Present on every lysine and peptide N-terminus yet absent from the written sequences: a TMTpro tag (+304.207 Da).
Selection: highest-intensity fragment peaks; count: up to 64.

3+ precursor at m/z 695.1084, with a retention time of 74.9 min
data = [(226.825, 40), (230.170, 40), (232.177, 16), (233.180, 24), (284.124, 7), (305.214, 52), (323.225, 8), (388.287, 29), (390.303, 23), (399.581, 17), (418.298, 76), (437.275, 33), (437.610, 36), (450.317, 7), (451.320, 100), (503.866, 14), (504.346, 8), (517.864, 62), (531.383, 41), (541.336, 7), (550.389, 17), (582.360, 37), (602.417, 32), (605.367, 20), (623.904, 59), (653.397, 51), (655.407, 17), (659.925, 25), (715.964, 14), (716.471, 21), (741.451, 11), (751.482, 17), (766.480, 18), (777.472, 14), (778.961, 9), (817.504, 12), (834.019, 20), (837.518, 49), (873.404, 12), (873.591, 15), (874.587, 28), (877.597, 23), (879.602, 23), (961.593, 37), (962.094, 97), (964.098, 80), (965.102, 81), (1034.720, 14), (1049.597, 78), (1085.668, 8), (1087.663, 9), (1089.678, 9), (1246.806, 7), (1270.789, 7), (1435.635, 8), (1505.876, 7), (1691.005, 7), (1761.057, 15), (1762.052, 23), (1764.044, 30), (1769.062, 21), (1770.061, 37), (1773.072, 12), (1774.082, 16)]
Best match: LLAKPDALAMK
Match confidence: firm
Modifications: only the fixed ones
Molecular formula: C77[13C]21H170N16[15N]6O23S
Theoretical neutral mass: 2082.3057 Da
Share of listed intensity explained: 43%
Bonds covered: 9 of 10
Order not shown by the fragments: P5-D6
Assignments:
  284.124 PDA internal
  305.214 whole tag
  390.303 a1
  418.298 b1
  451.320 y1
  517.864 b4^2+
  531.383 b2
  582.360 y2
  602.417 b3
  623.904 b6^2+
  653.397 y3
  715.964 b8^2+
  716.471 b8^2+ iso1
  741.451 y8^2+
  751.482 b9^2+
  766.480 y4
  837.518 y5
  1034.720 b4
  1049.597 y7
  1246.806 b6

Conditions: The biological source of the sample is Bdellovibrio bacteriovorus HD100. Experimental condition: strain: HD100 and K-12 MG1655; material: cell pellet; genotype: wild type; medium: Ca/HEPES buffer. Digestion was done with trypsin. Source instrument: Orbitrap Fusion Lumos.